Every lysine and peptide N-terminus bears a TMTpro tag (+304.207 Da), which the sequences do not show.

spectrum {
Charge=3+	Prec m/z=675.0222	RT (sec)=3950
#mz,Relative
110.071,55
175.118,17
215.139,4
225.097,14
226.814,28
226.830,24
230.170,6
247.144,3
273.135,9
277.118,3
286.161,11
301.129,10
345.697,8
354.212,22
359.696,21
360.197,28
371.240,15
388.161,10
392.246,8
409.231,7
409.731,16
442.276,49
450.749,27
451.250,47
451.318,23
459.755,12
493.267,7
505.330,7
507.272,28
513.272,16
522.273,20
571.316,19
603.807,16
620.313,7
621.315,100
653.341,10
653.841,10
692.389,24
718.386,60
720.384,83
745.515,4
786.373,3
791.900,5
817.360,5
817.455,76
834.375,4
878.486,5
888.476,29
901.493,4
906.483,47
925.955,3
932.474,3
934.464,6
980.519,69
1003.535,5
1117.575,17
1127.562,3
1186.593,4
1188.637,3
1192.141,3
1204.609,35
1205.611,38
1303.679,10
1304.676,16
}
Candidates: {"SDNVVSHYVFEAPVR": "99%"}
Mods: only the fixed ones
Chemical formula: C85[13C]7H140N22[15N]2O27
Monoisotopic mass: 2022.0495 Da
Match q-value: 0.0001
Observed mass: 2022.045 Da
What each peak is: 110.07 [H immonium]; 175.12 [y1]; 225.10 [internal-SH]; 247.14 [internal-VF]; 273.14 [internal-HY-CO]; 277.12 [internal-FE]; 286.16 [y5^2]; 301.13 [internal-HY]; 354.21 [y3-NH3]; 359.70 [y6^2]; 371.24 [y3]; 388.16 [internal-SHY]; 392.25 [b1]; 409.23 [y7^2]; 442.28 [y4]; 507.27 [b2]; 513.27 [b7-H2O^2]; 522.27 [b7^2]; 571.32 [y5]; 603.81 [b8^2]; 621.32 [b3]; 653.34 [b9^2]; 653.84 [b9^2 13C]; 692.39 [a4]; 718.39 [y6]; 720.38 [b4]; 817.46 [y7]; 878.49 [a6]; 888.48 [b6-H2O]; 906.48 [b6]; 980.52 [y8]; 1117.58 [y9]; 1186.59 [y10-H2O]; 1204.61 [y10]; 1205.61 [y10 13C]; 1303.68 [y11]

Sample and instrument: The sample was digested using trypsin. Mass spectrometer used: Orbitrap Fusion Lumos.